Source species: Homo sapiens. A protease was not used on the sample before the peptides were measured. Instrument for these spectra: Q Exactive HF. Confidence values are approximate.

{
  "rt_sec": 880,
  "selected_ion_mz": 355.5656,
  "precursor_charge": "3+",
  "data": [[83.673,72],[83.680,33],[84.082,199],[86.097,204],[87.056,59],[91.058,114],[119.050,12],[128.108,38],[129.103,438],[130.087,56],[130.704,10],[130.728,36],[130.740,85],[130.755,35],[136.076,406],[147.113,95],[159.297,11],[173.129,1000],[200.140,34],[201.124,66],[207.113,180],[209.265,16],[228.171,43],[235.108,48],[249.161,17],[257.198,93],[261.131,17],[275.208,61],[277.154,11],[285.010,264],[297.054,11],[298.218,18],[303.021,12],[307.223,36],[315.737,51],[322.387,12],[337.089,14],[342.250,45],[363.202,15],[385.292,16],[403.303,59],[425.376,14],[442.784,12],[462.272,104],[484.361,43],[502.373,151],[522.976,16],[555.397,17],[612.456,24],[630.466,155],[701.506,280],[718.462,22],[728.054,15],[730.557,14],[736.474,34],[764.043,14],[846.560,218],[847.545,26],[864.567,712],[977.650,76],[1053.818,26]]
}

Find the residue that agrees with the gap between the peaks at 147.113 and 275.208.
Gap 128.095: lysine (K), residue mass 128.095.

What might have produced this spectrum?
SLYAKVKKK
Estimated probability: 0.99

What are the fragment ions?
84.08 (K-NH3 immonium) | 86.10 (L/I immonium) | 129.10 (y1-H2O) | 130.09 (y1-NH3) | 136.08 (Y immonium) | 147.11 (y1) | 173.13 (a2) | 200.14 (AK internal) | 201.12 (b2) | 207.11 (YA-CO internal) | 228.17 (KV internal) | 235.11 (YA internal) | 249.16 (LY-CO internal) | 257.20 (y2-H2O) | 275.21 (y2) | 277.15 (LY internal) | 307.22 (y5-NH3^2) | 315.74 (y5^2) | 363.20 (YAK internal) | 385.29 (y3-H2O) | 403.30 (y3) | 462.27 (YAKV internal) | 484.36 (y4-H2O) | 502.37 (y4) | 630.47 (y5) | 701.51 (y6) | 847.55 (y7-NH3) | 864.57 (y7) | 977.65 (y8)

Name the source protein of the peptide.
Tensin-1 (TNS1, Q9HBL0), residues 489 to 497.